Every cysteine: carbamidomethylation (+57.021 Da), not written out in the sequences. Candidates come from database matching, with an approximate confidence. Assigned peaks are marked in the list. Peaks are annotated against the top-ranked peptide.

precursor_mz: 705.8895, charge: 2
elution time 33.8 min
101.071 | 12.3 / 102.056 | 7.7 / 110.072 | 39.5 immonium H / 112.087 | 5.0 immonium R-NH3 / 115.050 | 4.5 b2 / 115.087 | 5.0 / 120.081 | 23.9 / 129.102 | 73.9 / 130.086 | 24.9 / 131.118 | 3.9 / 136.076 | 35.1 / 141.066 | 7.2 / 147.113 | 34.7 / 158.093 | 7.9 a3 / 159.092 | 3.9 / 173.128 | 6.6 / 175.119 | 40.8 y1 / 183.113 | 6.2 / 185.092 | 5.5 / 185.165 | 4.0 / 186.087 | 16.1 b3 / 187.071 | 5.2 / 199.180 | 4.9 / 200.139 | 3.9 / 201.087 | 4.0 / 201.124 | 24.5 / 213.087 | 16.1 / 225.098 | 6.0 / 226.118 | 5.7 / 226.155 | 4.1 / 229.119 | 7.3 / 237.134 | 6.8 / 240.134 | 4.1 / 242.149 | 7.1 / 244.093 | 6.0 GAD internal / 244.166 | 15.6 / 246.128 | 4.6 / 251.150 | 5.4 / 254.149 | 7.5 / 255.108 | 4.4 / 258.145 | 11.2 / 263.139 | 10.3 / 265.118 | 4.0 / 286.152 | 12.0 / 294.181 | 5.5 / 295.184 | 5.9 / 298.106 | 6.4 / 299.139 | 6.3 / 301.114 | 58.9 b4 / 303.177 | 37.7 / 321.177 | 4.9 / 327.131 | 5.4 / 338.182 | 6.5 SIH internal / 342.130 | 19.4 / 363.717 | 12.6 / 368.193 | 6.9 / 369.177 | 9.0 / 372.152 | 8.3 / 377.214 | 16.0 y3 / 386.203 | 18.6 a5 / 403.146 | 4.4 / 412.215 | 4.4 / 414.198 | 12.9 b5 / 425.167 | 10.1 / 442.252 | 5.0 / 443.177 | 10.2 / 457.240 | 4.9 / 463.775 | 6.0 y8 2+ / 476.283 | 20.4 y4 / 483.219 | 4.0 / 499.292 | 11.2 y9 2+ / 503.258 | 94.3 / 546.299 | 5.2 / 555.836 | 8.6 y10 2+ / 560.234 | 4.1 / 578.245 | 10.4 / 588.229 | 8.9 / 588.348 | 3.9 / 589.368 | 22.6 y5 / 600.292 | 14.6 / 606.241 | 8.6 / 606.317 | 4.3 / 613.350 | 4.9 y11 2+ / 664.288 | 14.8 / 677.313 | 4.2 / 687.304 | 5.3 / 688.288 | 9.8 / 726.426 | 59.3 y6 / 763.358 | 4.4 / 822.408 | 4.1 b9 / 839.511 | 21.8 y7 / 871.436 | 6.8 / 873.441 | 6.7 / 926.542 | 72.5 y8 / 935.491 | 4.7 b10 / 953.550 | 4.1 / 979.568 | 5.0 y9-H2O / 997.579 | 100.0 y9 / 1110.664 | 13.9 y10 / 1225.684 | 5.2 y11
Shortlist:
* GGADIASIHLVTTR (prob. 0.99)
Modifications: none | Error: +1.3 ppm | Backbone bonds with an ion: 11 of 13 | Stretches of unproven order: none

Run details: Digestion enzyme: trypsin. Source instrument: Q Exactive HF-X.